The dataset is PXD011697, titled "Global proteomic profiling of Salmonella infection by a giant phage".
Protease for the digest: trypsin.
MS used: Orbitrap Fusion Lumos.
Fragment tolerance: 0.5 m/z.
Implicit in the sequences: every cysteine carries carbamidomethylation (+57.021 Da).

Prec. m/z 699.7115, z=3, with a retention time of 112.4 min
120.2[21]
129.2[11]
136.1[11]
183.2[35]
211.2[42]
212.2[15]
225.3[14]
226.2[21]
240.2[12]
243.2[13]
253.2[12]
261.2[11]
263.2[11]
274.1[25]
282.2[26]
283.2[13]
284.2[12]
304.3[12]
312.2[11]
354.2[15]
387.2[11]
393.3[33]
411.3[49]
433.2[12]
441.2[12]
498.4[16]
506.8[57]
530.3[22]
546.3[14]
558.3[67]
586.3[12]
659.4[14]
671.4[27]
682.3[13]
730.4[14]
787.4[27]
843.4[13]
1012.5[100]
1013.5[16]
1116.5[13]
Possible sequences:
1) (+26)-ILSAFIGDEIPQQILEER | very likely
Theoretical neutral mass: 2096.1154 Da
Precursor mass error: -1.3 ppm
Backbone bonds with an ion: 11 of 17
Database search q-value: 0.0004
Order not shown by the fragments: I1-L2, S3-A4, G7-D8, E9-I10, P11-Q12, E17-R18
Fragment annotation: 304.3 is y2 | 433.2 is y3 | 546.3 is y4 | 659.4 is y5 | 787.4 is y6 | 1012.5 is y8 | 506.8 is y8^2 | 253.2 is b2 | 411.3 is b4 | 558.3 is b5 | 671.4 is b6 | 843.4 is b8 | 393.3 is b4-H2O | 225.3 is a2 | 312.2 is a3 | 530.3 is a5 | 120.2 is Imm-F | 1013.5 is y8 M+1